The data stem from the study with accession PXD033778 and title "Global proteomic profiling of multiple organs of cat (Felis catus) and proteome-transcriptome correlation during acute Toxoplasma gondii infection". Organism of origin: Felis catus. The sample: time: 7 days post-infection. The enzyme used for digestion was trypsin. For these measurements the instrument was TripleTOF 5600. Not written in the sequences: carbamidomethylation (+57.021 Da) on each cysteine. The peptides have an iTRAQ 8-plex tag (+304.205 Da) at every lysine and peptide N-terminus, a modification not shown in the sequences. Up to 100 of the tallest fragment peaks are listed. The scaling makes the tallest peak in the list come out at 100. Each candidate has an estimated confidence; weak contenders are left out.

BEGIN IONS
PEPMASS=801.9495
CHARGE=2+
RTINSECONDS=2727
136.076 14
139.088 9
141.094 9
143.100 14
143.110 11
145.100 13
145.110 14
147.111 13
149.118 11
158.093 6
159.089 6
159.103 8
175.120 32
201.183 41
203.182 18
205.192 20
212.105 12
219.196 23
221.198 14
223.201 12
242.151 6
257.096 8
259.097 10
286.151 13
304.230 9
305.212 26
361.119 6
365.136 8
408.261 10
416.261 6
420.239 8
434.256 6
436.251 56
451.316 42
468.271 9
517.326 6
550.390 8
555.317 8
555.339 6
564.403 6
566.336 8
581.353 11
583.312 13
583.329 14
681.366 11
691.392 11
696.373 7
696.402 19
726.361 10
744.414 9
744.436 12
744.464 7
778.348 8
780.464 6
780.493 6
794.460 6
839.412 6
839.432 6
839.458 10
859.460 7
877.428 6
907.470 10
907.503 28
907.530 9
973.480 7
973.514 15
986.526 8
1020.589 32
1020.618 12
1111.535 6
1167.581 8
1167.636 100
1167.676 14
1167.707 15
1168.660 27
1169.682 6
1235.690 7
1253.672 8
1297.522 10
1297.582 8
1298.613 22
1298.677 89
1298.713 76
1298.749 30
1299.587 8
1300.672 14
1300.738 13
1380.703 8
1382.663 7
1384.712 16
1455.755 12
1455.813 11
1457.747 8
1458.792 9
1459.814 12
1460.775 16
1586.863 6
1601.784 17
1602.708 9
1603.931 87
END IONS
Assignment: MFLYNLTLQR - 0.99
PTMs: only the fixed ones
Monoisotopic mass: 1601.8906 Da
Backbone bonds with an ion: 8 of 9
Protein: Splicing factor 3B subunit 3 (SF3B3, M3WBJ5)
Residues: 1-10
Taxon: Felis catus
Precursor neutral mass: 1601.884 Da
Stretches of unproven order: L6-T7
Marked peaks: 1167.636 = y9 | 436.251 = b1 | 1020.589 = y8 | 175.120 = y1 | 907.503 = y7 | 305.212 = tag ion | 696.402 = b3 | 973.514 = b5 | 583.329 = b2 | 136.076 = immonium Y | 1300.738 = b8 | 286.151 = y2-NH3 | 744.436 = y6 | 408.261 = a1 | 555.317 = a2 | 859.460 = b4 | 416.261 = y3 | 158.093 = y1-NH3